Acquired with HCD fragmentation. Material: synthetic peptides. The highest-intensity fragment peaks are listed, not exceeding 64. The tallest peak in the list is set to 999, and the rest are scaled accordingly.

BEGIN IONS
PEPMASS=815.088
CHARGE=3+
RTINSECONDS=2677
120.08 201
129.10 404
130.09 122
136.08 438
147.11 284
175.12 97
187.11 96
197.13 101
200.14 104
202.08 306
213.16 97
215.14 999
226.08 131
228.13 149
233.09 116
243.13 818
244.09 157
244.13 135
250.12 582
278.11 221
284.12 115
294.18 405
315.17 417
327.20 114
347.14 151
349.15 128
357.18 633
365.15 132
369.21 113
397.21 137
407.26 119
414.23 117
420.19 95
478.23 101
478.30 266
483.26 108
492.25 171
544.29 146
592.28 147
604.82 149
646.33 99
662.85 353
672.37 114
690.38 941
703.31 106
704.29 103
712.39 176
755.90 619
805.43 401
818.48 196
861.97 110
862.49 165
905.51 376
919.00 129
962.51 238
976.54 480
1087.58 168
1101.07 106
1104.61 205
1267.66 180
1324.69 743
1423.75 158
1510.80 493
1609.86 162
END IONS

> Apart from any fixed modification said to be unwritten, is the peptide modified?
No, none to report.

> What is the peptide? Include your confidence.
LENYSNLVSVGYQASKPDALFK
How sure: 0.99

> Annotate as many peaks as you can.
147.11 -> y1, 294.18 -> y2, 407.26 -> y3, 478.30 -> y4, 690.38 -> y6, 818.48 -> y7, 905.51 -> y8, 976.54 -> y9, 1104.61 -> y10, 1267.66 -> y11, 1324.69 -> y12, 662.85 -> y12++, 1423.75 -> y13, 712.39 -> y13++, 1510.80 -> y14, 755.90 -> y14++, 1609.86 -> y15, 805.43 -> y15++, 861.97 -> y16++, 919.00 -> y17++, 962.51 -> y18++, 1101.07 -> y20++, 243.13 -> b2, 357.18 -> b3, 129.10 -> y1-H2O, 130.09 -> y1-NH3, 672.37 -> y6-H2O, 1087.58 -> y10-NH3, 703.31 -> b6-H2O, 704.29 -> b6-NH3, 215.14 -> a2, 187.11 -> int VS, 200.14 -> int NL-CO, 202.08 -> int SN, 213.16 -> int LV, 226.08 -> int EN-H2O, 228.13 -> int NL, 244.09 -> int EN, 250.12 -> int NY-CO, 278.11 -> int NY, 284.12 -> int PDA, 315.17 -> int SNL, 327.20 -> int NLV, 347.14 -> int NYS-H2O, 349.15 -> int GYQ, 365.15 -> int NYS, 414.23 -> int SNLV, 420.19 -> int GYQA, 478.23 -> int YSNL, 120.08 -> immonium F, 136.08 -> immonium Y